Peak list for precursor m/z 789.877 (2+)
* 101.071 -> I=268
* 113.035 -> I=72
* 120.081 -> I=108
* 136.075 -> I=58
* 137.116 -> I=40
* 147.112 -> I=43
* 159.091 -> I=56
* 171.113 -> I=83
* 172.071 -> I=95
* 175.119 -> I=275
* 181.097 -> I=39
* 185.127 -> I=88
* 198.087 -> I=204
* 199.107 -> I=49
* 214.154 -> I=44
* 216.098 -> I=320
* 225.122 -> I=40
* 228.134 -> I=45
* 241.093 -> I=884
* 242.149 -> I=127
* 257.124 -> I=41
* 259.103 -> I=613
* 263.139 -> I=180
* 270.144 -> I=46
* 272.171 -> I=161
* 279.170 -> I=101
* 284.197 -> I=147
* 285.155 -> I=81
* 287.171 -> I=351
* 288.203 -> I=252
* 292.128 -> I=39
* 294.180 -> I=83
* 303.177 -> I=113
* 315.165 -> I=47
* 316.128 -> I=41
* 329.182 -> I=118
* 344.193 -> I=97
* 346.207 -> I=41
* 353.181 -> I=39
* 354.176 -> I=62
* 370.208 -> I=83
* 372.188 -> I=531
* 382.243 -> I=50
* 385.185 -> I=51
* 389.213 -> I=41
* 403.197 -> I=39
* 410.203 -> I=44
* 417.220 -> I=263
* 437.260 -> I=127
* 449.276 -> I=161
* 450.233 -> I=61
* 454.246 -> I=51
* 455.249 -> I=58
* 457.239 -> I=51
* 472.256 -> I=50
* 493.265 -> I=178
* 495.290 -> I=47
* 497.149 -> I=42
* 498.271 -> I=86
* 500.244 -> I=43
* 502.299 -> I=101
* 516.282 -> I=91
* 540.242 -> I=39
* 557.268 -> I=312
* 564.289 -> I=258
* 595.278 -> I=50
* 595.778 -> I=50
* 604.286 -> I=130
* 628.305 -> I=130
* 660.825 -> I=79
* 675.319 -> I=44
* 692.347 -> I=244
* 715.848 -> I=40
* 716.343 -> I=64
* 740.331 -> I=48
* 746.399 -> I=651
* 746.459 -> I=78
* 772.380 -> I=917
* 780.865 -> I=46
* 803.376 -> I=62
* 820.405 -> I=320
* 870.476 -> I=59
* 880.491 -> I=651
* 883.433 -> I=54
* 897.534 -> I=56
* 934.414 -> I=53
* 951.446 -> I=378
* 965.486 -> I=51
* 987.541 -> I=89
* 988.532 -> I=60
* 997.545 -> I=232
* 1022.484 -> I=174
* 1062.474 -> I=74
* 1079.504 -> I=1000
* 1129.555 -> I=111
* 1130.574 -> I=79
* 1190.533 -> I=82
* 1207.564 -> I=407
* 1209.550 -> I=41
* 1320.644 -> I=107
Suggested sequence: [Carbamyl]-SQLQGAMQQFNQR (99%)
Chemical formula: C64H103N23O22S | Monoisotopic mass: 1577.7369 Da | Matched intensity: 50% | Source protein: E3 ubiquitin-protein ligase Itchy homolog (ITCH, Q96J02) | Precursor neutral mass: 1577.739 Da
Fragment ions:
* 101.071 = imm. Q
* 120.081 = imm. F
* 175.119 = y1
* 214.154 = int(QL-CO)
* 241.093 = b2-H2O
* 242.149 = int(QL)
* 257.124 = int(QQ)
* 259.103 = b2
* 303.177 = y2
* 344.193 = a3
* 354.176 = b3-H2O
* 370.208 = int(QLQ)
* 372.188 = b3
* 417.220 = y3
* 500.244 = b4
* 540.242 = b5-NH3
* 557.268 = b5
* 564.289 = y4
* 595.778 = y10-NH3++
* 604.286 = y10++
* 628.305 = b6
* 660.825 = y11++
* 675.319 = y5-NH3
* 692.347 = y5
* 716.343 = y12-NH3++
* 780.865 = p-H2O++
* 803.376 = y6-NH3
* 820.405 = y6
* 934.414 = y7-NH3
* 951.446 = y7
* 1022.484 = y8
* 1062.474 = y9-NH3
* 1079.504 = y9
* 1190.533 = y10-NH3
* 1207.564 = y10
* 1320.644 = y11

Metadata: Origin (species): Homo sapiens. The sample: material: cells; strain: 143B.TK- and its rho0 derivative (mixed); method: SILAC labelling, Q Exactive; silac mix: rho0 cells versus parental 143B.TK- cells. Digested with trypsin. Ion dissociation was performed by HCD.